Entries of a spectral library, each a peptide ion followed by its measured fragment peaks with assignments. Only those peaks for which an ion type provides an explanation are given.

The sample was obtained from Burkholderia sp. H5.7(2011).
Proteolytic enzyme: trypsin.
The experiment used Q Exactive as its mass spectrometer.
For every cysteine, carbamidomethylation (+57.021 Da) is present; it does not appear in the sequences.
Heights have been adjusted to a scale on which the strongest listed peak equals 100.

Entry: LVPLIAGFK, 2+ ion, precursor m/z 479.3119
745.46 (82) = y7;
648.41 (36) = y6;
599.35 (4) = PLIAGF internal;
535.32 (63) = y5;
452.29 (5) = PLIAG internal;
422.24 (32) = y4;
395.26 (3) = PLIA internal;
389.22 (3) = IAGF internal;
373.23 (84) = y7^2;
351.20 (15) = y3;
324.23 (9) = PLI internal;
294.18 (5) = y2;
242.15 (2) = IAG internal;
213.16 (25) = b2;
211.14 (40) = PL internal;
185.17 (93) = a2;
183.15 (47) = PL-CO internal;
147.11 (12) = y1;
130.09 (5) = y1-NH3;
129.10 (15) = y1-H2O;
120.08 (13) = F immonium;
86.10 (100) = L/I immonium;
84.08 (11) = K-NH3 immonium;
72.08 (40) = V immonium;
70.07 (67) = P immonium
Confidence in the match: firm

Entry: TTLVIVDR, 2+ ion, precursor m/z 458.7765
714.45 (41) = y6;
601.37 (39) = y5;
502.30 (35) = y4;
389.21 (5) = y3;
372.19 (4) = y3-NH3;
298.17 (15) = b3-H2O;
215.14 (5) = TL internal;
213.16 (20) = LV internal;
203.10 (14) = b2;
187.14 (3) = TL-CO internal;
185.16 (24) = LV-CO internal;
185.09 (13) = b2-H2O;
175.12 (19) = y1;
175.11 (11) = a2;
86.10 (100) = L/I immonium;
74.06 (5) = a1;
72.08 (23) = V immonium
Confidence in the match: firm

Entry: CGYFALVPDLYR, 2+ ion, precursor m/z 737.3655
1093.60 (30) = y9;
946.54 (45) = y8;
875.50 (47) = y7;
762.42 (42) = y6;
663.35 (79) = y5;
646.32 (12) = y5-NH3;
599.23 (8) = b5;
571.23 (7) = a5;
528.19 (5) = b4;
500.20 (6) = a4;
451.27 (42) = y3;
439.20 (8) = GYFA internal;
381.12 (100) = b3;
368.16 (9) = GYF internal;
353.13 (25) = a3;
326.17 (7) = PDL internal;
219.11 (7) = FA internal;
218.06 (71) = b2;
213.09 (7) = PD internal;
197.13 (6) = VP internal;
190.07 (12) = a2;
185.13 (6) = AL internal;
175.12 (29) = y1;
158.09 (5) = y1-NH3;
136.08 (54) = Y immonium;
133.04 (12) = a1;
120.08 (27) = F immonium
Confidence in the match: firm

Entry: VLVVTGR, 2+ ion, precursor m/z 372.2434
644.41 (7) = y6;
531.33 (51) = y5;
432.26 (25) = y4;
333.19 (11) = y3;
316.16 (5) = y3-NH3;
312.23 (2) = b3;
232.14 (2) = y2;
215.11 (2) = y2-NH3;
213.16 (28) = b2;
201.12 (2) = VT internal;
199.14 (3) = VV internal;
185.17 (53) = a2;
175.12 (19) = y1;
171.15 (5) = VV-CO internal;
158.09 (5) = y1-NH3;
112.09 (2) = R-NH3 immonium;
86.10 (100) = L/I immonium;
74.06 (3) = T immonium;
72.08 (56) = V immonium
Confidence in the match: firm

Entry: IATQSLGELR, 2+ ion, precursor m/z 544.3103
903.49 (10) = y8;
802.44 (9) = y7;
785.42 (6) = y7-NH3;
674.38 (36) = y6;
587.35 (15) = y5;
474.27 (24) = y4;
457.25 (5) = y4-NH3;
392.72 (3) = y7-H2O^2;
317.15 (4) = TQS internal;
288.20 (21) = y2;
286.18 (4) = b3;
268.17 (4) = b3-H2O;
230.11 (21) = TQ internal;
212.10 (5) = TQ-H2O internal;
201.12 (4) = SL internal;
185.13 (40) = b2;
183.11 (4) = SL-H2O internal;
175.12 (16) = y1;
173.09 (7) = AT internal;
157.13 (37) = a2;
155.08 (4) = AT-H2O internal;
102.06 (10) = E immonium;
101.07 (10) = Q immonium;
86.10 (100) = L/I immonium;
84.05 (11) = E-H2O immonium
Confidence in the match: firm